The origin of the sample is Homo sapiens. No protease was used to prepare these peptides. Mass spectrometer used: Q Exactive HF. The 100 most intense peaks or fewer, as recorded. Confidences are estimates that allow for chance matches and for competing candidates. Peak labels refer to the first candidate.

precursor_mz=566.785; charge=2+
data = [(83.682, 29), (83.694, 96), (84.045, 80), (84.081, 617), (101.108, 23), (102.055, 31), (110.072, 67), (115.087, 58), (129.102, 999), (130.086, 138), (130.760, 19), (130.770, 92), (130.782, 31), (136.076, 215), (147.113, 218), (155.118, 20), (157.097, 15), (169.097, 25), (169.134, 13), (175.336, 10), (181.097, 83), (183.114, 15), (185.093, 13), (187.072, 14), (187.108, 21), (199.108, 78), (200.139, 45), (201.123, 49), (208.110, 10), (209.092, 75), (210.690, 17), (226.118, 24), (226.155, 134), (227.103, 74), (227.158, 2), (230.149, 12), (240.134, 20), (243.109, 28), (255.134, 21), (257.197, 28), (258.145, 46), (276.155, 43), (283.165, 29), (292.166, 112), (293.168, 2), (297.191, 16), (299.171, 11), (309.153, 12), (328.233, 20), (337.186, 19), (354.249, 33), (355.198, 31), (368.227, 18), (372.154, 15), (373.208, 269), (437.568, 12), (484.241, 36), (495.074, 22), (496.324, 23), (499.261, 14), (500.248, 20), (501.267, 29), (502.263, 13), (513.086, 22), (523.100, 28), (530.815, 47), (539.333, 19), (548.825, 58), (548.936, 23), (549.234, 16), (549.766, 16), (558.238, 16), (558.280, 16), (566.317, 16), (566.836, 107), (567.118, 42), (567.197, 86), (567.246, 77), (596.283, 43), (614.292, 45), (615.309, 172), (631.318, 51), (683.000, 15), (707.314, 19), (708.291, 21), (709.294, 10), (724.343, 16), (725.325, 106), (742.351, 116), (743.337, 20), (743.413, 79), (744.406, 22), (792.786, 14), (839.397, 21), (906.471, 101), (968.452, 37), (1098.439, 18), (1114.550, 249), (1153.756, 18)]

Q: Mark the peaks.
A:
- 129.102: y1-H2O
- 84.081: imm K-NH3
- 373.208: y3
- 147.113: y1
- 136.076: imm Y
- 615.309: y5
- 130.086: y1-NH3
- 742.351: b6-H2O
- 906.471: y7
- 84.045: imm E-H2O
- 199.108: a2
- 209.092: b2-H2O
- 227.103: b2
- 631.318: int. PYKNQ
- 258.145: y2-H2O
- 614.292: b5-H2O
- 276.155: y2
- 968.452: b8-H2O
- 484.241: y4-NH3
- 102.055: a1
- 355.198: y3-H2O
- 501.267: y4
- 101.108: imm K
- 839.397: b7-H2O
- 500.248: b4-H2O
- 743.337: b6-NH3
- 372.154: b3-H2O
- 502.263: y8++

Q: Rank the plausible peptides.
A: EPYKNQPEK
Confidence: very high
Next best: none found

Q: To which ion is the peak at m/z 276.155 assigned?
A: The peak at m/z 276.155 comes from y2, that is, the last 2 residues (EK), charge 1+.

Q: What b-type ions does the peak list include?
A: b2.

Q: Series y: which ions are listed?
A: y1, y2, y3, y4, y5, y7 and y8.

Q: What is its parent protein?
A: YTH domain-containing protein 1 (YTHDC1, Q96MU7), residues 124 to 132.